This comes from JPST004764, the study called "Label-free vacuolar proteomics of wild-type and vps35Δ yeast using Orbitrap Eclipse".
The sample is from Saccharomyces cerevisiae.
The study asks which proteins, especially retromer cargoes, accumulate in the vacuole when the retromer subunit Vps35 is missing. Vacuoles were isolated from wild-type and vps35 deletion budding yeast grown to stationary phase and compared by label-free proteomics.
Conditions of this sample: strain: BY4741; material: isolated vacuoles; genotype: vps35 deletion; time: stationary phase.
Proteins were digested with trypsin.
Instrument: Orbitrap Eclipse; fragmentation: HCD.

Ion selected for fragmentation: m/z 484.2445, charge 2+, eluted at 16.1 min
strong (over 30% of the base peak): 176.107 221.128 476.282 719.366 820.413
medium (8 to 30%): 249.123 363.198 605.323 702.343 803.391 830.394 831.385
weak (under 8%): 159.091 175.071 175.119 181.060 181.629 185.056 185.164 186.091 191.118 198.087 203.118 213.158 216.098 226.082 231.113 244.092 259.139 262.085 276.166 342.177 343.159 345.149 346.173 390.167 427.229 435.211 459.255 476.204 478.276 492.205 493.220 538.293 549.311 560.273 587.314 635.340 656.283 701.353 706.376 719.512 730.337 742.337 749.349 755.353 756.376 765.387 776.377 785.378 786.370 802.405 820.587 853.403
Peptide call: FTNELSTR
Confidence: secure
Formula: C41H66N12O15; Theoretical neutral mass: 966.4771 Da; Error: -2.7 ppm; Explained intensity: 68%; Source protein: Fumarate reductase 2 (OSM1, P21375); Location: 319-326; Neutral mass: 966.474 Da; Residues whose order the peaks leave open: none
Ion assignments: 175.119 (y1), 198.087 (int TN-H2O), 216.098 (int TN), 221.128 (a2), 226.082 (int NE-H2O), 231.113 (b2-H2O), 244.092 (int NE), 249.123 (b2), 259.139 (y2-NH3), 276.166 (y2), 346.173 (y3-NH3), 363.198 (y3), 459.255 (y4-NH3), 476.282 (y4), 492.205 (b4), 587.314 (y5-H2O), 605.323 (y5), 701.353 (y6-H2O), 702.343 (y6-NH3), 719.366 (y6), 802.405 (y7-H2O), 803.391 (y7-NH3), 820.413 (y7)